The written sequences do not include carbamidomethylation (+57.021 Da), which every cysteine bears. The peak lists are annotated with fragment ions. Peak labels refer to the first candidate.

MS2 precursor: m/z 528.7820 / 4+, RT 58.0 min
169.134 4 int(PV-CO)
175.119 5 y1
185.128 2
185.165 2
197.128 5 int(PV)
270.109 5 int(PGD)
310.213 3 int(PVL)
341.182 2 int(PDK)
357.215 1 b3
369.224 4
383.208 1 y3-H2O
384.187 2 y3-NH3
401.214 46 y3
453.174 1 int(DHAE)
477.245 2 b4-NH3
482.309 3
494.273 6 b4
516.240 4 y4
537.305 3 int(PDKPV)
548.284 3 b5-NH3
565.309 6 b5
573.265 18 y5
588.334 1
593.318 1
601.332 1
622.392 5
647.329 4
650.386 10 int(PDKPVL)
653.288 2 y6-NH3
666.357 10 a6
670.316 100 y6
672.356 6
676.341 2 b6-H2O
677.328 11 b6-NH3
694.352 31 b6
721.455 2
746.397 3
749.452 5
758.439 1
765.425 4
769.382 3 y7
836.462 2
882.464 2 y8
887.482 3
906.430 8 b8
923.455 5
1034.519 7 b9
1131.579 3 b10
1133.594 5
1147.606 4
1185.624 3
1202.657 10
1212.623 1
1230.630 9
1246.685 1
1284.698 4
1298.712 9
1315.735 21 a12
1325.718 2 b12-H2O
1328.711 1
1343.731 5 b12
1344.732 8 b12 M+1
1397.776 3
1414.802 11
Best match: KLDHAEPDKPVLVPGDPER (confidence 0.99)
Elemental formula: C93H150N26O30
Precursor mass error: -1.1 ppm
Share of listed intensity explained: 75%
Bonds covered: 14 of 18
Neutral mass: 2111.099 Da
Residues the ladder does not order: K1-D3, P7-D8, P17-E18

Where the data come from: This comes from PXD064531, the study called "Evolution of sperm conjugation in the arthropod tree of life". Experimental condition: organism: Cuerna striata; material: spermatostyles (pooled from several males); extract: SDS-PAGE gel slice, in-gel tryptic digest; fraction: gel slice 2. The proteins were cleaved with trypsin. These spectra were measured on Orbitrap Fusion Lumos.